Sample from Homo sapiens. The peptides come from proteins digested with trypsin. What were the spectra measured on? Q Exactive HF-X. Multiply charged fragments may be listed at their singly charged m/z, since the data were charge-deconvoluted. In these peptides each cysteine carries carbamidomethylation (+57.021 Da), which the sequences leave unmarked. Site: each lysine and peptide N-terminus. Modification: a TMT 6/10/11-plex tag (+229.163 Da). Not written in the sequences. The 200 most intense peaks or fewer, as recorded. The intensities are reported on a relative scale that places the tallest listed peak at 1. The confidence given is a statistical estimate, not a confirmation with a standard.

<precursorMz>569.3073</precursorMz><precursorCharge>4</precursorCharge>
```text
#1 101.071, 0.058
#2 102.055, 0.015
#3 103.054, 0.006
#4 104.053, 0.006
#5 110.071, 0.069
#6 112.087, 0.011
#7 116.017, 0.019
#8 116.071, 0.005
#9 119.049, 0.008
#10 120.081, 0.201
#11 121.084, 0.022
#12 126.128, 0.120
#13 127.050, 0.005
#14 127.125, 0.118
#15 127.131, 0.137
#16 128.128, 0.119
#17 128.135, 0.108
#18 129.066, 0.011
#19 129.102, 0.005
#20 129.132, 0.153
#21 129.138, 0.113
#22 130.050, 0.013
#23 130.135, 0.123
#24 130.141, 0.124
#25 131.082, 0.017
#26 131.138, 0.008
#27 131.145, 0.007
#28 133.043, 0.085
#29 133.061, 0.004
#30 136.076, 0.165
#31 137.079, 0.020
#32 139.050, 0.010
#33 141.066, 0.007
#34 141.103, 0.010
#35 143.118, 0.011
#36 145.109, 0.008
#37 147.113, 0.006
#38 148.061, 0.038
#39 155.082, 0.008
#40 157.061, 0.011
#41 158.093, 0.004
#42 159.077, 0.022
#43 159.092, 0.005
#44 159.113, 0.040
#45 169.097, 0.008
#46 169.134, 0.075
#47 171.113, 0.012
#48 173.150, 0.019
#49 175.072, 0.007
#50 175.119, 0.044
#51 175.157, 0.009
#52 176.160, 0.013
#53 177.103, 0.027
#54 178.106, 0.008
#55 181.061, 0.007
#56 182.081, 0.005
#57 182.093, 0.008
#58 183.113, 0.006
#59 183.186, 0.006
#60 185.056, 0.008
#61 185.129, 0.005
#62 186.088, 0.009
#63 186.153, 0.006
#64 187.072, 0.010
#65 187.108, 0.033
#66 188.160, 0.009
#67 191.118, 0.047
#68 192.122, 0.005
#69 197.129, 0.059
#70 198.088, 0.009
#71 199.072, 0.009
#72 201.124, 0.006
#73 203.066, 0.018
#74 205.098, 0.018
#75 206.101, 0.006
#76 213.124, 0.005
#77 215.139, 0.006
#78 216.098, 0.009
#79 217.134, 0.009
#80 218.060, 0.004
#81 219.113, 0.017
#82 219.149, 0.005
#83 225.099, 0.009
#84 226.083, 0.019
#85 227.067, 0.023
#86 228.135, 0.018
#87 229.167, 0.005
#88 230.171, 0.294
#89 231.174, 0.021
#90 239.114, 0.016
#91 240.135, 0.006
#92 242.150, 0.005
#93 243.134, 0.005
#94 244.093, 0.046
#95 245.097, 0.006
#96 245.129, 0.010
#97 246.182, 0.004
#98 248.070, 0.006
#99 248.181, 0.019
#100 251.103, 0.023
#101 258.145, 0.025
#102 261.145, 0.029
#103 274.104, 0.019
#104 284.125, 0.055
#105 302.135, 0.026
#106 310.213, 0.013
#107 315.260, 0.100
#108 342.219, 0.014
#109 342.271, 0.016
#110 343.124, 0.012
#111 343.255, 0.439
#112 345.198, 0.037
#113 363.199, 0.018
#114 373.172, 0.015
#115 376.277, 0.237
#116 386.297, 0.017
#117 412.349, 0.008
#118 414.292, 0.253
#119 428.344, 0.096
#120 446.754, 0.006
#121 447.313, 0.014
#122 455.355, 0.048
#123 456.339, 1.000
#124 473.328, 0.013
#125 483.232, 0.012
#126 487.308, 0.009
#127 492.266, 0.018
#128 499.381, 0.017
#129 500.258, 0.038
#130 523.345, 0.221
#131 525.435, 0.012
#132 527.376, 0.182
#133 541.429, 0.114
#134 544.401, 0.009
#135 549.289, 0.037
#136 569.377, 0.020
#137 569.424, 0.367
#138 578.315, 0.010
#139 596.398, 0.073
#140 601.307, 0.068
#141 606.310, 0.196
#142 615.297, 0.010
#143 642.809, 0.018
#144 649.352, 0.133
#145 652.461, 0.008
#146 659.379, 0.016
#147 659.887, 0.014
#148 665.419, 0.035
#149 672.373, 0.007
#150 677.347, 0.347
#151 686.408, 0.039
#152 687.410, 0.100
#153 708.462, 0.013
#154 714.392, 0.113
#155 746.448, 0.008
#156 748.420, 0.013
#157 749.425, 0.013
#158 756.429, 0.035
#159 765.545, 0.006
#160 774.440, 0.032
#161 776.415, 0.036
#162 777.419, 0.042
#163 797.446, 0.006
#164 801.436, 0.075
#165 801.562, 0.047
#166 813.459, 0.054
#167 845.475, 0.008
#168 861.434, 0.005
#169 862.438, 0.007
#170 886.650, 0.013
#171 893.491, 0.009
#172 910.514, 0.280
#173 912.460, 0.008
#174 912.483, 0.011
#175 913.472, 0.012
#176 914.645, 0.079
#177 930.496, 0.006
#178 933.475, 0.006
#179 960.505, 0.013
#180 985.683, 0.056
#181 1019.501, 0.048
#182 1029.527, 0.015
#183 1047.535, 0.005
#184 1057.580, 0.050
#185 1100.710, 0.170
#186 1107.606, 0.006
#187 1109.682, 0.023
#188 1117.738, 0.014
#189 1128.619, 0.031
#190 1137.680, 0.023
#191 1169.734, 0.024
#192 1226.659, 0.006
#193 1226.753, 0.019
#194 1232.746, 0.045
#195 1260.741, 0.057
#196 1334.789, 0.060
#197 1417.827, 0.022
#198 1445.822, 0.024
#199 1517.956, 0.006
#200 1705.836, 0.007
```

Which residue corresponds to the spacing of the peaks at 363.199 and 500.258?
The two peaks differ by 137.059; this matches histidine (H), residue mass 137.059.

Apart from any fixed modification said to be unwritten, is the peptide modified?
No modifications to list.

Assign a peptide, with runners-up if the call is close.
1. LALCSADSVAFPVLTHSTR: very strong, 99%

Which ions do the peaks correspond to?
110.071 is H immonium, 112.087 is R-NH3 immonium, 120.081 is F immonium, 121.084 is F immonium isotope, 126.128 is reporter ion, 127.125 is reporter ion, 127.131 is reporter ion, 128.128 is reporter ion, 128.135 is reporter ion, 129.132 is reporter ion, 129.138 is reporter ion, 130.135 is reporter ion, 130.141 is reporter ion, 131.138 is reporter ion, 131.145 is reporter ion, 133.043 is C(cam) immonium, 158.093 is y1-NH3+, 175.119 is y1+, 230.171 is cleaved tag, 231.174 is cleaved tag isotope, 240.135 is int(SVA-H2O), 258.145 is int(SVA), 274.104 is int(SAD), 284.125 is int(DSV-H2O), 302.135 is int(DSV), 310.213 is int(PVL), 315.260 is a1+, 343.255 is b1+, 363.199 is y3+, 373.172 is int(ADSV), 386.297 is a2+, 414.292 is b2+, 446.754 is y8-H2O++, 483.232 is y4-NH3+, 499.381 is a3+, 500.258 is y4+, 527.376 is b3+, 601.307 is y5+, 649.352 is y12-NH3++, 687.410 is b4+, 714.392 is y6+, 746.448 is a5+, 756.429 is b5-H2O+, 774.440 is b5+, 813.459 is y7+, 845.475 is b6+, 893.491 is y8-NH3+, 910.514 is y8+, 960.505 is b7+, 1029.527 is b8-H2O+, 1047.535 is b8+, 1057.580 is y9+, 1128.619 is y10+

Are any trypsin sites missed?
Missed sites: 0.

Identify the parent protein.
GTPase-activating protein and VPS9 domain-containing protein 1 (GAPVD1, Q14C86), residues 1126 to 1144.